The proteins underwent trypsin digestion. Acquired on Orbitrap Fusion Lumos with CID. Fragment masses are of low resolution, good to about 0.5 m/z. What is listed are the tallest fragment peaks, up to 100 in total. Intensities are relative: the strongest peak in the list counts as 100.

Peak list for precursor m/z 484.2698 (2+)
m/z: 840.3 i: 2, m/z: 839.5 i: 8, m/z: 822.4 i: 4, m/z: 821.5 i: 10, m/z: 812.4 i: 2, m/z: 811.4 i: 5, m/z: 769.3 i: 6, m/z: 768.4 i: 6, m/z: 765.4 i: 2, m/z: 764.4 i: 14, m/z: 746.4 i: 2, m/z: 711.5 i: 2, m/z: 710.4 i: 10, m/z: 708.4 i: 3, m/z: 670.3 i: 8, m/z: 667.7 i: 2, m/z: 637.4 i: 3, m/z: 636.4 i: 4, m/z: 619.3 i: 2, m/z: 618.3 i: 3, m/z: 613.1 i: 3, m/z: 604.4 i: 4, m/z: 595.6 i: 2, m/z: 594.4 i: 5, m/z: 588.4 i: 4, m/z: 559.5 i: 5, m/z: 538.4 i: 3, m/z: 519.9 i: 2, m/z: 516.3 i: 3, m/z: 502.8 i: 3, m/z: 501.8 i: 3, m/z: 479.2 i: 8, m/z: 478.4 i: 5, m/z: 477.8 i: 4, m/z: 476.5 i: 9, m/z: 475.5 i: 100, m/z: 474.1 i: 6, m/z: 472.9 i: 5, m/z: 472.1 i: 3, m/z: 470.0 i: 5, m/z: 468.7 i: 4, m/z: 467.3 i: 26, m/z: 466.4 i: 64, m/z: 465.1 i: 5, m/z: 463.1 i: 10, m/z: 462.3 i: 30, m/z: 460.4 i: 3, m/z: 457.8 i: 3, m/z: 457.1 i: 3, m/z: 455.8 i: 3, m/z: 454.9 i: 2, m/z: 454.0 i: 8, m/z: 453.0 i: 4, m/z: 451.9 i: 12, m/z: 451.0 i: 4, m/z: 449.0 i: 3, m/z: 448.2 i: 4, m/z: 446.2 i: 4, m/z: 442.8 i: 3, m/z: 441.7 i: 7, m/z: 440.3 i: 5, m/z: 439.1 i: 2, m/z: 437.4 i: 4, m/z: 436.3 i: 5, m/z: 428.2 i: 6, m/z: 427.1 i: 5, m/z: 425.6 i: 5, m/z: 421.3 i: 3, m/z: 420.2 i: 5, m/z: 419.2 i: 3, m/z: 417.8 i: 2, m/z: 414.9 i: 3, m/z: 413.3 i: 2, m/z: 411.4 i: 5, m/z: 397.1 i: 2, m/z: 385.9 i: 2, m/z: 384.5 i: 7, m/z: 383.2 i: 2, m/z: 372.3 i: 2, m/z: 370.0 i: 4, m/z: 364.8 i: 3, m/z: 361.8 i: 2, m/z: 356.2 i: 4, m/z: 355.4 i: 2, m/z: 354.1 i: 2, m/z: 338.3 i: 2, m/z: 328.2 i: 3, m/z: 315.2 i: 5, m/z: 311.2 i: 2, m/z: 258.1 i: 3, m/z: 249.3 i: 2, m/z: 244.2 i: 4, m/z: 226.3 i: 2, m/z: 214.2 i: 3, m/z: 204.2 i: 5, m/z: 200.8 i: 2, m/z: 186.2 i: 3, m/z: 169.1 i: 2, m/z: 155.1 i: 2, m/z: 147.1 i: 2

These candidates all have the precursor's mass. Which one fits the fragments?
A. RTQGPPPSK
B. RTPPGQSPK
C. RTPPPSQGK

Answer: C

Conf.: near certain, 99%
Explained peaks:
p-H2O++ 475.5
b7+ 764.4
b8+ 821.5
y7+ 710.4
y2+ 204.2
y3-NH3+ 315.2
b8+ isotope 822.4
b6+ 636.4
y5+ 516.3
b2+ 258.1
y4+ 419.2
b7-H2O+ 746.4
y1+ 147.1
b7+ isotope 765.4
b3-NH3+ 338.3
y7+ isotope 711.5